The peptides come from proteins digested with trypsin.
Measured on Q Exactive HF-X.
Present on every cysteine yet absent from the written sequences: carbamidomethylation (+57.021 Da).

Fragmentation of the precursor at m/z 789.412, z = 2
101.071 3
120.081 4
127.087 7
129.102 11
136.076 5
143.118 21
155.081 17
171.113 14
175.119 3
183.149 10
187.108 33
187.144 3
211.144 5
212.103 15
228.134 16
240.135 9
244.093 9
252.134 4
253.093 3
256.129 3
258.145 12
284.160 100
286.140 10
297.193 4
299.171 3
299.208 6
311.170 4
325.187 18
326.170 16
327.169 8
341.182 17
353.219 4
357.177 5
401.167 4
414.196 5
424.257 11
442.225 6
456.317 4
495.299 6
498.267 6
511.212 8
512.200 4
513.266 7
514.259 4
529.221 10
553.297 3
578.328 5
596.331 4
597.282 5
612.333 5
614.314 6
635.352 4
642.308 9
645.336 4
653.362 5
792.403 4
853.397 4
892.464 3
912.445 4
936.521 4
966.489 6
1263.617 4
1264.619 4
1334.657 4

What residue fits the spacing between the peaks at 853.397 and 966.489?
The peaks are 113.092 apart, matching leucine or isoleucine (L/I) with residue mass 113.084.

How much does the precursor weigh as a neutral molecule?
Multiplying (m/z − 1.00728) by 2 gives a neutral mass of 1576.809 Da.

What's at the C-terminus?
A, alanine.

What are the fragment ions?
y2 +PA (187.108), y3 +P (284.160), y4 +G (341.182), y5 +T (442.225), y6 +A (513.266), y7 +V (612.333), y10 +PNI (936.521), b3 +DGI (286.140), b4 +Q (414.196), b5 +D (529.221), b6 +L (642.308), b8 +PN (853.397), b9 +I (966.489), b5-H2O (511.212), b5-NH3 (512.200), a3 (258.145), a6 (614.314), int(GP-CO) (127.087), int(GI-CO) (143.118), int(GP) (155.081), int(GI) (171.113), int(LP-CO) (183.149), int(LP) (211.144), int(PN) (212.103), int(NI) (228.134), int(QD) (244.093), int(GPP) (252.134), int(TGP) (256.129), int(GIQ) (299.171), int(LPN) (325.187), int(DLP) (326.170), int(ATGP) (327.169), int(IQD) (357.177), int(PNIV) (424.257), imm(Q) (101.071)

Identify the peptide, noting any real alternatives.
1. DGIQDLPNIVATGPPA, 99%

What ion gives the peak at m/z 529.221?
The identity of the m/z 529.221 peak is b5: the first 5 residues (DGIQD), charge 1+.